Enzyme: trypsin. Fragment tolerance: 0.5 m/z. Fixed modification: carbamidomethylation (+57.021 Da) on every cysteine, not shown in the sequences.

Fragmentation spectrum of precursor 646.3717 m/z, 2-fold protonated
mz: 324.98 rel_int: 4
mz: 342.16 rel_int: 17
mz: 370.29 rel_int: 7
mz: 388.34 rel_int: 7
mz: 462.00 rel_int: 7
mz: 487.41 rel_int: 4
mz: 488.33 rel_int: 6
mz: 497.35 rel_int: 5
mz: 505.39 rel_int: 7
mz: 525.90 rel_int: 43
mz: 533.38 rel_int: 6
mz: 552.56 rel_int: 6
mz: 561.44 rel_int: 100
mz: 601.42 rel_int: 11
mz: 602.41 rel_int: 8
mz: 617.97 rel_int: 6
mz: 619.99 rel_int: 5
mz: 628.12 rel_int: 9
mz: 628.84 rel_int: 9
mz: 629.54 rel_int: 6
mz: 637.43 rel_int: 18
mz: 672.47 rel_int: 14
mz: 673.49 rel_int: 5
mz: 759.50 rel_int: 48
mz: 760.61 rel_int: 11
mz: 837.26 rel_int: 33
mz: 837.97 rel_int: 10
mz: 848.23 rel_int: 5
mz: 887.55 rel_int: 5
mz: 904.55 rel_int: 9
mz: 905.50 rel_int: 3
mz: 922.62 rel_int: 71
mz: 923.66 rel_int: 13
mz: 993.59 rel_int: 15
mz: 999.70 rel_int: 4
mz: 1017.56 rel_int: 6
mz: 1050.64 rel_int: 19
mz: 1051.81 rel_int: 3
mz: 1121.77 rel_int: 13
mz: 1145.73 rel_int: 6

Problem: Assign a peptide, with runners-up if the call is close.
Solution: GLAGAYSANVLKK - 0.99

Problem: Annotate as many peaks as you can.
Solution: 342.16 a5, 388.34 y3, 462.00 y8++, 487.41 y4, 488.33 y9-H2O++, 497.35 y9++, 505.39 a6, 525.90 y10++, 533.38 b6, 561.44 y11++, 601.42 y5, 617.97 y12++, 637.43 precursor-H2O++, 672.47 y6, 759.50 y7, 760.61 y7 isotope, 887.55 b10-NH3, 904.55 b10 or y8-H2O, 922.62 y8, 923.66 y8 isotope, 993.59 y9, 999.70 b11-H2O, 1017.56 b11, 1050.64 y10, 1051.81 y10 isotope, 1121.77 y11, 1145.73 b12